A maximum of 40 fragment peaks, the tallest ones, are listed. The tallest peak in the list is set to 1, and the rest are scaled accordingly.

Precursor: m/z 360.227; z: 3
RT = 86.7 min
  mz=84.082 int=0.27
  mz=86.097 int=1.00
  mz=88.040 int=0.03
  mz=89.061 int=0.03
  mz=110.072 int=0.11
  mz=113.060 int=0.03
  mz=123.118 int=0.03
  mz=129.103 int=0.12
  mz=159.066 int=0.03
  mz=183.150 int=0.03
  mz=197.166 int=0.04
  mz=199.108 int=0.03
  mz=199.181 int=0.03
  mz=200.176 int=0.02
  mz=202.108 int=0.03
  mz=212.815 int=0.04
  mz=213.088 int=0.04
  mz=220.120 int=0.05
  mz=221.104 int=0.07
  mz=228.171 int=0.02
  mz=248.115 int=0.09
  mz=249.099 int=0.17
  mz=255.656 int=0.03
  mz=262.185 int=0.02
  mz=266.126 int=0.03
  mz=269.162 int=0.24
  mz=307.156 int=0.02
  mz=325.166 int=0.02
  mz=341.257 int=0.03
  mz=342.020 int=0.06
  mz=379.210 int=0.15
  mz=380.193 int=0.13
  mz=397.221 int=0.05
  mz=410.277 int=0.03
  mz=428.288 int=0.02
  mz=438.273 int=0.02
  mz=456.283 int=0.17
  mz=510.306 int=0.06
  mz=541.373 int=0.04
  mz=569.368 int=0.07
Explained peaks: 86.097 -> L/I immonium, 84.082 -> K-NH3 immonium, 269.162 -> y2, 456.283 -> b4, 379.210 -> y3-H2O, 380.193 -> y3-NH3, 110.072 -> H immonium, 569.368 -> b5, 510.306 -> y4, 397.221 -> y3, 541.373 -> a5, 88.040 -> D immonium, 341.257 -> b3, 255.656 -> y4²⁺, 266.126 -> QH internal, 438.273 -> b4-H2O, 428.288 -> a4, 200.176 -> a2, 228.171 -> b2
Call: KVLDILQHI [99%]
Calculated monoisotopic mass: 1077.6546 Da; Matched intensity: 71%; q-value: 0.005; Source protein: F-box only protein 21 (FBXO21, O94952); Position in protein: 449-457; Species: Homo sapiens; Measured neutral mass: 1077.659 Da

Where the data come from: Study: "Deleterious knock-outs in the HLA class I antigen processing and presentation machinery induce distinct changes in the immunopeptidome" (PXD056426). Source organism: Homo sapiens. Conditions of this sample: strain: HAP1; material: cultured cells; extract: HLA class I immunopeptides (W6/32 immunoprecipitation). The spectra come from peptides that were not subjected to protease digestion. Peptides were fragmented with HCD and the spectra were recorded on Q Exactive HF.